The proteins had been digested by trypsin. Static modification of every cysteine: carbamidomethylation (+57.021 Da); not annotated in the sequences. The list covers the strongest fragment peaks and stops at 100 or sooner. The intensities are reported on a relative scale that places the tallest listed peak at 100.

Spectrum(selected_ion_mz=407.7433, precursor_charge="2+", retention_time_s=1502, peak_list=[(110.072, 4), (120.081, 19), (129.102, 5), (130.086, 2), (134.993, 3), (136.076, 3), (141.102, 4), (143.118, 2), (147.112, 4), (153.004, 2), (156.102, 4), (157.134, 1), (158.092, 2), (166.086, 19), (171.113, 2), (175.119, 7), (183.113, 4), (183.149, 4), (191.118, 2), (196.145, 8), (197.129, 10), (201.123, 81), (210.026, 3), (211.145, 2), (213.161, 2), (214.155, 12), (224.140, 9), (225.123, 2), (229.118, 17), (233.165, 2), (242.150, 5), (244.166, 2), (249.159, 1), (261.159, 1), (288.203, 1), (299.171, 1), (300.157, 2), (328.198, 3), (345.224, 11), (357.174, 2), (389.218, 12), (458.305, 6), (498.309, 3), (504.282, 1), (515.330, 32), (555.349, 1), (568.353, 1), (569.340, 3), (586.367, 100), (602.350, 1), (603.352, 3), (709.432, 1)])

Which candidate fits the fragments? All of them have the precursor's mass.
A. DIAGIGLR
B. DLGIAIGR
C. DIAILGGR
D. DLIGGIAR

DIAGIGLR (A). The number of matched b and y ions is 9 for A, 4 for B, 5 for C and 4 for D.

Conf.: very strong
Peaks accounted for: 143.118: internal GI-CO | 158.092: y1-NH3 | 171.113: internal GI | 175.119: y1 | 201.123: a2 | 229.118: b2 | 242.150: internal IAG | 288.203: y2 | 299.171: internal AGIG | 300.157: b3 | 328.198: y3-NH3 | 345.224: y3 | 357.174: b4 | 458.305: y4 | 515.330: y5 | 569.340: y6-NH3 | 586.367: y6